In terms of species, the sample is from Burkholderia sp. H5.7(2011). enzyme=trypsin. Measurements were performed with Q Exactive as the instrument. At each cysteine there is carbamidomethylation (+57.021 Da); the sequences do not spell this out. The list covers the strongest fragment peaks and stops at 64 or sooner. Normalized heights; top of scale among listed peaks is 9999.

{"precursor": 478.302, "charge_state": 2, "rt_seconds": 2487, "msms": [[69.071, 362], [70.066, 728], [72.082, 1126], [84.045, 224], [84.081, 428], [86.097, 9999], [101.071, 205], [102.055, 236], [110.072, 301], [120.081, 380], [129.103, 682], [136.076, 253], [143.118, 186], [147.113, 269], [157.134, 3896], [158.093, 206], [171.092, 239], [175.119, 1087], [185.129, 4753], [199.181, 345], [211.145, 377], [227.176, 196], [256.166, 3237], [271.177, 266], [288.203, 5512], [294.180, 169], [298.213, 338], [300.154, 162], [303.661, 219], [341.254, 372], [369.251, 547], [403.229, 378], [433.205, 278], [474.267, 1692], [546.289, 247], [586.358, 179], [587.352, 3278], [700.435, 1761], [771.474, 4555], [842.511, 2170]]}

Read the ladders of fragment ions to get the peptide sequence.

The precursor has m/z 478.302 and charge 2+, which gives a neutral mass of 954.589 Da.

y ions: C-terminus first, starting mass water plus a proton (19.018):
y1 175.119: +156.101 = R
y2 288.203: +113.084 = L/I
y3 403.229: +115.026 = D
y4 474.267: +71.038 = A
y5 587.352: +113.085 = L/I
y6 700.435: +113.083 = L/I
y7 771.474: +71.039 = A
y8 842.511: +71.037 = A
Between the last y ion and the whole peptide (MH+): 113.09 = L/I

b ions read from the N-terminal end; the starting point is a proton (1.007):
b2 185.129: +184.122 = a gap that fits A + L/I (order open)
b3 256.166: +71.037 = A
b4 369.251: +113.085 = L/I

Peptide matched to the spectrum: IAALLADLR, computed mass 954.586 Da. Telling L from I takes more than these masses.

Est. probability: 0.99
Ion assignments: immonium L/I (86.097), y(2) (288.203), b(2) (185.129), y(7) (771.474), a(2) (157.134), y(5) (587.352), b(3) (256.166), y(8) (842.511), y(6) (700.435), y(4) (474.267), y(1) (175.119), b(4) (369.251), y(3) (403.229), a(4) (341.254), internal LL-CO (199.181), internal ALL (298.213), y(2)-NH3 (271.177), y(1)-NH3 (158.093), internal LL (227.176), y(5) 2+ (294.180), internal LAD (300.154)